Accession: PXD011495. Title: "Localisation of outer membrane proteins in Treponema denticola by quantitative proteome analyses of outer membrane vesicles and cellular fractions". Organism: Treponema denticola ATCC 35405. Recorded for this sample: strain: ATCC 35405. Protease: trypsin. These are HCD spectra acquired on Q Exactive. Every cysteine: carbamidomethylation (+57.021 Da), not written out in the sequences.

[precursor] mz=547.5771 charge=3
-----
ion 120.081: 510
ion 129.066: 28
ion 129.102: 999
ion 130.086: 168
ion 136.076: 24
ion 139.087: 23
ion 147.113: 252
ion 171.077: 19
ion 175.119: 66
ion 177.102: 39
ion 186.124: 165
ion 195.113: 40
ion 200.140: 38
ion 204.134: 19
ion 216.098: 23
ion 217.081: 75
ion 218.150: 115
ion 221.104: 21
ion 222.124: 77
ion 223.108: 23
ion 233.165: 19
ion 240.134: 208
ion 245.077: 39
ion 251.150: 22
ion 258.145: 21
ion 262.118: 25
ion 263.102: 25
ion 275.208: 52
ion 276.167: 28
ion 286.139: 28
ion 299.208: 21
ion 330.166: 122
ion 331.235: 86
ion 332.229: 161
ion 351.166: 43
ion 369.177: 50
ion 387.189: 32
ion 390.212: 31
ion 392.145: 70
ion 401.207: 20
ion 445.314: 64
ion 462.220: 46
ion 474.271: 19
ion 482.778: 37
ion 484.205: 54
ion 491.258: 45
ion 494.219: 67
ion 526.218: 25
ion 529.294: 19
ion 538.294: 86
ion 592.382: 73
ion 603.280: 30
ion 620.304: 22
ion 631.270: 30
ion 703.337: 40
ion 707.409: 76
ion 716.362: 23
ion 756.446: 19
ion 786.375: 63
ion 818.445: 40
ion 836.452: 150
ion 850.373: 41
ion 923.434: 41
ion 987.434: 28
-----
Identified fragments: 120.081 Imm-F; 175.119 y1+; 262.118 b3+; 390.212 y4+; 491.258 y5+; 494.219 y9-CH4SO++; 526.218 y9++; 603.280 y6-NH3+; 620.304 y6+; 703.337 y7-CH4SO+; 850.373 y8-CH4SO+; 987.434 y9-CH4SO+
Best hit: GGFNTIHM(ox)M(ox)ETSGAR
Match confidence: 90%
Formula: C66H105N21O24S2
Calculated monoisotopic mass: 1639.7083 Da
Precursor error: +0.7 ppm
Species: Treponema denticola
Order taken from the database: G1-F3, N4-I6, H7-M9, S12-A14